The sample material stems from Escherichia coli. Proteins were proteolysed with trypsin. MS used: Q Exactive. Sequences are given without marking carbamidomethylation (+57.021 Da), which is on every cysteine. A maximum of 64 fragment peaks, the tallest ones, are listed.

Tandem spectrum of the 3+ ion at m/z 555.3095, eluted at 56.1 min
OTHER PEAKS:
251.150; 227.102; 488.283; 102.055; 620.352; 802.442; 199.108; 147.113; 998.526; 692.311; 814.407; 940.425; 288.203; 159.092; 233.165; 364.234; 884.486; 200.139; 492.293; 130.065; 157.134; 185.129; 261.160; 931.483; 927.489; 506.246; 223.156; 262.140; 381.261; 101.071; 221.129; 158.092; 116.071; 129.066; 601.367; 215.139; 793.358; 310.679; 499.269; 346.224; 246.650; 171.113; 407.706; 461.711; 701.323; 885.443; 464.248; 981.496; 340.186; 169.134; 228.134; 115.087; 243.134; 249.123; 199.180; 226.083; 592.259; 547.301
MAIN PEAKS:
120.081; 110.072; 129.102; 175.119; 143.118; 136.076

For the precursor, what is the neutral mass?
1662.907 Da. Working: subtract the proton mass 1.00728 from the m/z, then multiply by 3.

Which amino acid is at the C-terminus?
Arginine [R].

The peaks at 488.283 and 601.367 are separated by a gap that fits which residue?
Subtraction gives 113.084, which matches the residue mass of leucine or isoleucine (L/I) (113.084).

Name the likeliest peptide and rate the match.
1. HLLQQLESNLAELR 99%

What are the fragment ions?
101.071 (imm(Q)); 102.055 (imm(E)); 110.072 (imm(H)); 158.092 (y1-NH3); 175.119 (y1); 223.156 (a2); 246.650 (b4^2); 251.150 (b2); 288.203 (y2); 310.679 (b5^2); 346.224 (b3-H2O); 364.234 (b3); 488.283 (y4); 492.293 (b4); 601.367 (y5); 620.352 (b5); 802.442 (y7); 931.483 (y8)

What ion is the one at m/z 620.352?
m/z 620.352 = b5; the first 5 residues (HLLQQ), charge 1+.

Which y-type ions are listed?
y1, y2, y4, y5, y7 and y8.

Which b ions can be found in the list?
b2, b3, b4 and b5.